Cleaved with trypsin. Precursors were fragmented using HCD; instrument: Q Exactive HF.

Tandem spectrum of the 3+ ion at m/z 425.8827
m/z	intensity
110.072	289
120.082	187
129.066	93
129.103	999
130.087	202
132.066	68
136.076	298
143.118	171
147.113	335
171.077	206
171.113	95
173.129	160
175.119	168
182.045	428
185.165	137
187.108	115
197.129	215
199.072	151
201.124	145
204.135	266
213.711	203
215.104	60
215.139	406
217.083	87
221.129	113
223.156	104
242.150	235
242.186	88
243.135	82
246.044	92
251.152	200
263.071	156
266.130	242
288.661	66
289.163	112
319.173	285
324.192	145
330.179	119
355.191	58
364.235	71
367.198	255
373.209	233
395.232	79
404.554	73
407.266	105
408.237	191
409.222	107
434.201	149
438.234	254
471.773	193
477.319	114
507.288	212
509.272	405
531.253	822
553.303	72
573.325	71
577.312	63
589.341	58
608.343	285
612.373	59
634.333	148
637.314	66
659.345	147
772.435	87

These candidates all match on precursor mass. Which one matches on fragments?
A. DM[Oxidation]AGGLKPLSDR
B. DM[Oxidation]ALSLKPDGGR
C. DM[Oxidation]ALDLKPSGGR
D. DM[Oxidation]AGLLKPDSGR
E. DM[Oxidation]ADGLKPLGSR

D, i.e. DM[Oxidation]AGLLKPDSGR.

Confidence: high, 99%
Fragment ions:
m/z 531.253: y(5)
m/z 319.173: y(3)
m/z 266.130: y(5) 2+
m/z 242.150: int(AGL)
m/z 507.288: y(10) 2+
m/z 471.773: y(9) 2+
m/z 175.119: y(1)
m/z 263.071: b(2)
m/z 199.072: b(2)-CH4SO
m/z 434.201: y(4)
m/z 659.345: y(6)
m/z 330.179: y(6) 2+
m/z 772.435: y(7)
m/z 404.554: p-CH4SO 3+
m/z 553.303: b(6)-CH4SO